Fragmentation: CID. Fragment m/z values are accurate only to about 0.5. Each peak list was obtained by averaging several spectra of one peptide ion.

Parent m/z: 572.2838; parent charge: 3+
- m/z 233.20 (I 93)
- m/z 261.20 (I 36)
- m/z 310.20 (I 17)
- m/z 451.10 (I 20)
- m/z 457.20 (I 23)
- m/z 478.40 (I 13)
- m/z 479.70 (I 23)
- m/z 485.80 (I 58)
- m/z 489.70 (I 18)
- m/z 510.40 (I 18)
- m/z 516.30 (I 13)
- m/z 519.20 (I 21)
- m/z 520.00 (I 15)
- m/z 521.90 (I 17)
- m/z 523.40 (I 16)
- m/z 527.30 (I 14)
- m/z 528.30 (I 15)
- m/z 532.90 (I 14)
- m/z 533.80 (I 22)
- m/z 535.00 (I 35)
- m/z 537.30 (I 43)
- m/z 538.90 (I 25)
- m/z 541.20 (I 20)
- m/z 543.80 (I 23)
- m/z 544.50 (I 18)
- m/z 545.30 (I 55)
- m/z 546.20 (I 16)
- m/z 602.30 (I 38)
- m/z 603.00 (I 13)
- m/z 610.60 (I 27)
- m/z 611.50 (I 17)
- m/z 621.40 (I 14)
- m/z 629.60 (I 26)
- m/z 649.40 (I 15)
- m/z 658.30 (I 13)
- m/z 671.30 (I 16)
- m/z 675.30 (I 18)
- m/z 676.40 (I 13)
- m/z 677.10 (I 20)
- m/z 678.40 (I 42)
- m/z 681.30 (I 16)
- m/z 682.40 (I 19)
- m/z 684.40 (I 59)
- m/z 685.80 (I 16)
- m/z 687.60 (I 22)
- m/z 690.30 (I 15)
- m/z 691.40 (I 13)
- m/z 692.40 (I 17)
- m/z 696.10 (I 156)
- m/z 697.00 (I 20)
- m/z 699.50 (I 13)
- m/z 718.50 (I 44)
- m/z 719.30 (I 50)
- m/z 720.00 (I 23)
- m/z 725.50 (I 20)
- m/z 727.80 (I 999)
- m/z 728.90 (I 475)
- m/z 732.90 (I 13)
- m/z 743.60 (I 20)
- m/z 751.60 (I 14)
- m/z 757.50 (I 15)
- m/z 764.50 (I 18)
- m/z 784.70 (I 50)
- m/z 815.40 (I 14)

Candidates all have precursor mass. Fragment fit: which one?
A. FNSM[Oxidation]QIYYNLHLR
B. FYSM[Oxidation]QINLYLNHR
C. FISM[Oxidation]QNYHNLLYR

C - FISM[Oxidation]QNYHNLLYR.

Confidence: high, 99%
Interpreted peaks: y5 678.40; y10^2 684.40; y11^2 +S 727.80; b2 +FI 261.20; b8^2 519.20; a2 233.20